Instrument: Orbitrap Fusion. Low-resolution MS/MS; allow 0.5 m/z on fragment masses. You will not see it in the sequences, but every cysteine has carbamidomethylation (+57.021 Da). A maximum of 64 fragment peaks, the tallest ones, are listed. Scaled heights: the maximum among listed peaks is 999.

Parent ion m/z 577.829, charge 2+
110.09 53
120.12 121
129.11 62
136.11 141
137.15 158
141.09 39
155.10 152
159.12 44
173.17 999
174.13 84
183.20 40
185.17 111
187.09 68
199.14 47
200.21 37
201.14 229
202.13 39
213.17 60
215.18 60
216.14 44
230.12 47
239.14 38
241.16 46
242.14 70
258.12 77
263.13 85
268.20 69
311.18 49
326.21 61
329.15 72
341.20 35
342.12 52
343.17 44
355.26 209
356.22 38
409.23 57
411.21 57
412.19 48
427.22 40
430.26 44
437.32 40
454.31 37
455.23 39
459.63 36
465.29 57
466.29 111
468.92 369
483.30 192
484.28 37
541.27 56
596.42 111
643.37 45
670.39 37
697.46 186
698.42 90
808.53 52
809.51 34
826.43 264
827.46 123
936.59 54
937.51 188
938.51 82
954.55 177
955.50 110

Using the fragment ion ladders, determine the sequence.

Given a precursor m/z of 577.829 and a charge of 2+, the neutral mass equals 1153.643 Da.

We read the y series from the C-terminus, starting from water plus a proton (19.018):
y(n) 155.10: +136.08 = a gap (residues unknown)
y(n) 268.20: +113.10 = L/I
y(n) 355.26: +87.06 = S
y(n) 483.30: +128.04 = K/Q
y(n) 596.42: +113.12 = L/I
y(n) 697.46: +101.04 = T
y(n) 826.43: +128.97 = E
y(n) 954.55: +128.12 = K/Q
Spacing between the final y ion and MH+: 200.10 = a gap, perhaps A + E, or L/I + S, or T + V

The b ions, taken from the N-terminus, build up from a proton (1.007):
b2 201.14: +200.13 = a gap, perhaps A + E, or L/I + S, or T + V
b3 329.15: +128.01 = K/Q

Together the steps give <200.13>(K/Q)ETL(K/Q)SL<136.08>, with each open stretch written as its mass. L stands for leucine or isoleucine, which have the same mass.

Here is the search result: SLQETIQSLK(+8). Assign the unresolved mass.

SL accounts for the 200.13 gap (calc. 200.116).
K(+8) accounts for the 136.08 gap (calc. 136.109).
Its calculated mass is 1153.643 Da, and the precursor gives 1153.643.

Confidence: almost certain, 99%
Matched peaks: 155.10: y1; 268.20: y2; 355.26: y3; 483.30: y4; 596.42: y5; 697.46: y6; 826.43: y7; 954.55: y8; 201.14: b2; 329.15: b3; 137.15: y1-H2O; 465.29: y4-H2O; 466.29: y4-NH3; 808.53: y7-H2O; 936.59: y8-H2O; 937.51: y8-NH3; 468.92: y8-H2O++; 183.20: b2-H2O; 311.18: b3-H2O; 541.27: b5-H2O; 173.17: a2; 430.26: a4; 356.22: y3 13C; 484.28: y4 13C; 698.42: y6 13C; 827.46: y7 13C; 938.51: y8-NH3 13C; 955.50: y8 13C